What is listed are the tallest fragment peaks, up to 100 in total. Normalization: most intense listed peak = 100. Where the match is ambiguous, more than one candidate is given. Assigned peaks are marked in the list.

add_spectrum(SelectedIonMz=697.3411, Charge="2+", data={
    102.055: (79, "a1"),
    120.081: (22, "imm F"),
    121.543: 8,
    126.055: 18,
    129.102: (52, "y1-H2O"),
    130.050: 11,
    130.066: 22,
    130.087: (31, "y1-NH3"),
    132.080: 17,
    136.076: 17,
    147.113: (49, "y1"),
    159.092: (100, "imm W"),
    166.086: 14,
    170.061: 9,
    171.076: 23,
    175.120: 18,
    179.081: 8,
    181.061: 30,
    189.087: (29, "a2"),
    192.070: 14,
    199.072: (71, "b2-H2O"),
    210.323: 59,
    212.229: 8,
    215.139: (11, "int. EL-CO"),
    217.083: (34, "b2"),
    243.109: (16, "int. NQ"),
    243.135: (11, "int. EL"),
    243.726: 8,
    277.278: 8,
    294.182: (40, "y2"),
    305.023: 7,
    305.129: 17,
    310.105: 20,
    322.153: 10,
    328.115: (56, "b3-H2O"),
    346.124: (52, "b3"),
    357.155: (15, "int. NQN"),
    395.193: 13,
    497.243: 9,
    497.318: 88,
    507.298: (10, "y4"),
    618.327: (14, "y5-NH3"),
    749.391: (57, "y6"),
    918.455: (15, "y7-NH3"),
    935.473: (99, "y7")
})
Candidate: ESELWNQNVFK - 99%
Theoretical neutral mass: 1392.6674 Da
Bonds covered: 7 of 10
Protein: Type II restriction enzyme BsuMI component YdiS (ydiS, O34885)
Protein positions: 281-291
Species: Bacillus subtilis

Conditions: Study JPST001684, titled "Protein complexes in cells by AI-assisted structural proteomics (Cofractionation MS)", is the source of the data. Biological source: Bacillus subtilis subsp. subtilis str. 168. The sample: strain: 168. The digestion used trypsin. The mass spectrometer used for acquisition was Q Exactive.